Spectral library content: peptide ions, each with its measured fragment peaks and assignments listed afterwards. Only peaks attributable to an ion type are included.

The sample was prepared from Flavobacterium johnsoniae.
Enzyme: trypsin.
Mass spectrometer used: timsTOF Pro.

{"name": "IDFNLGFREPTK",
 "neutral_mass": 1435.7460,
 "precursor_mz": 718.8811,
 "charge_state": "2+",
 "mz": [376.1847, 456.2469, 490.2312, 596.3121, 603.3044, 604.8193, 630.3572, 643.3035, 709.8778, 710.3631, 710.3814, 834.4501, 930.5153, 947.5293, 963.5141, 1092.5515, 1436.7554],
 "intensity": [17, 16, 31, 13, 15, 44, 34, 13, 31, 15, 37, 132, 13, 17, 13, 25, 1000],
 "ann": ["b3", "y4-H2O", "b4", "y10-NH3²⁺", "b5", "y10²⁺", "y5", "b6-NH3", "prec-H2O²⁺", "prec-NH3²⁺", "prec-H2O²⁺ 13C", "y7", "y8-NH3", "y8", "b8", "b9", "prec"]}
Confidence in the match: 99%

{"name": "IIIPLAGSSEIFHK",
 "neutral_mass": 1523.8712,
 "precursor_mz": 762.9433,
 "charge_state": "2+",
 "mz": [199.1800, 227.1770, 284.1721, 340.2599, 437.3083, 544.7925, 640.8559, 649.8592, 975.4890, 1088.5743, 1185.6282, 1298.7114],
 "intensity": [12, 30, 29, 22, 16, 22, 12, 100, 97, 27, 1000, 190],
 "ann": ["a2", "b2", "y2", "b3", "b4", "y10²⁺", "y12-H2O²⁺", "y12²⁺", "y9", "y10", "y11", "y12"]}
Confidence in the match: 99%

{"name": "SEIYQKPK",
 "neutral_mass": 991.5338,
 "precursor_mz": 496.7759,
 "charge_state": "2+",
 "mz": [217.0800, 244.1662, 330.1630, 372.2609, 405.2101, 420.2274, 444.7527, 482.3052, 483.2903, 500.3213, 603.2747, 646.3571, 663.3839, 759.4530, 776.4664, 846.4246, 992.5416],
 "intensity": [31, 63, 28, 103, 33, 55, 12, 23, 72, 231, 26, 53, 814, 35, 1000, 28, 338],
 "ann": ["b2", "y2", "b3", "y3", "internal-IYQ", "internal-YQK", "y7-NH3²⁺", "y4-H2O", "y4-NH3", "y4", "b5-H2O", "y5-NH3", "y5", "y6-NH3", "y6", "b7", "prec"]}
Confidence in the match: 99%

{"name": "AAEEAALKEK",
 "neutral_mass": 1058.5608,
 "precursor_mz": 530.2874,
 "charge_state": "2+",
 "mz": [258.1460, 272.1198, 330.1278, 373.1703, 385.2080, 386.2219, 401.1625, 404.2523, 442.2700, 450.2478, 450.7444, 472.2000, 499.3184, 517.3328, 543.2415, 570.3682, 588.3782, 641.3934, 656.3256, 659.4080, 770.4322, 788.4449, 899.4883, 913.4647, 917.4952, 988.5370],
 "intensity": [71, 72, 102, 64, 64, 131, 107, 338, 126, 216, 369, 84, 40, 510, 218, 45, 436, 59, 130, 1000, 143, 784, 367, 108, 626, 739],
 "ann": ["y2-H2O", "b3", "internal-AEE", "a4", "internal-EAAL", "y7-NH3²⁺", "b4", "y3", "internal-ALKE", "y8-H2O²⁺", "y8-NH3²⁺", "b5", "y4-H2O", "y4", "b6", "y5-H2O", "y5", "y6-H2O", "b7", "y6", "y7-H2O", "y7", "y8-H2O", "b9", "y8", "y9"]}
Confidence in the match: 99%